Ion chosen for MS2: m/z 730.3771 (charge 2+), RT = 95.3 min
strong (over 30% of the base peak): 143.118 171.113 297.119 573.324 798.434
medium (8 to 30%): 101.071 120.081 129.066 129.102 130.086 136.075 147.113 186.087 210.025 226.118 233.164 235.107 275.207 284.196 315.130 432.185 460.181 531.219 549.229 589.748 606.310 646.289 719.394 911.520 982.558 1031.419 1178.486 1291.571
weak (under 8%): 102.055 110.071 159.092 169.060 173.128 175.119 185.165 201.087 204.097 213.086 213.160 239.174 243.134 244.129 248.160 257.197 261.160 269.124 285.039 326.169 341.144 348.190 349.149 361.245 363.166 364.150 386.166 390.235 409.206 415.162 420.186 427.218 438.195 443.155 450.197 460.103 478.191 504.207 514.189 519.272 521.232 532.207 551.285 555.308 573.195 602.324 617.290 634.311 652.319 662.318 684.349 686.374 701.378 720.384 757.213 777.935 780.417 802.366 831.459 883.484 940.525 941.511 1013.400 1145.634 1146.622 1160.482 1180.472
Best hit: QGQ(+0.98)YAIPQPDLTK - tentative, 55% / Q(+0.98)GQYAIPQPDLTK - tentative, 45%
The fragments leave the site open.
Organism: Homo sapiens
Fragment assignments, assuming the first: 101.071 a1 | 129.102 y1-H2O | 130.086 y1-NH3 | 136.075 immonium Y | 147.113 y1 | 169.060 b2-NH3 | 186.087 b2 | 248.160 y2 | 297.119 b3-H2O | 315.130 b3 | 326.169 int. PDL | 341.144 int. QPD | 348.190 int. YAI | 361.245 y3 | 364.150 int. Q(+0.98)YA | 427.218 int. PDLT | 438.195 int. PQPD | 450.197 a4 | 460.181 b4-H2O | 478.191 b4 | 521.232 a5 | 531.219 b5-H2O | 532.207 b5-NH3 | 549.229 b5 | 551.285 int. PQPDL | 555.308 y5-H2O | 573.324 y5 | 662.318 b6 | 684.349 y6-NH3 | 701.378 y6 | 780.417 y7-H2O | 798.434 y7 | 911.520 y8 | 982.558 y9

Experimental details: Source species: Homo sapiens. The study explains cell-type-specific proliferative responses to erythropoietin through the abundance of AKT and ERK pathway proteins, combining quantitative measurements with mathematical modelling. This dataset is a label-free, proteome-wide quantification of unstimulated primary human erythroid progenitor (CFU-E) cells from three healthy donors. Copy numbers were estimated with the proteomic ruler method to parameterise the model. Sample conditions: strain: primary erythroid progenitor (CFU-E) cells; material: whole cell lysate; clinical group: healthy donor; treatment: unstimulated, growth factor deprived; method: label-free LC-MS/MS, Q Exactive. Fragmentation mode: HCD.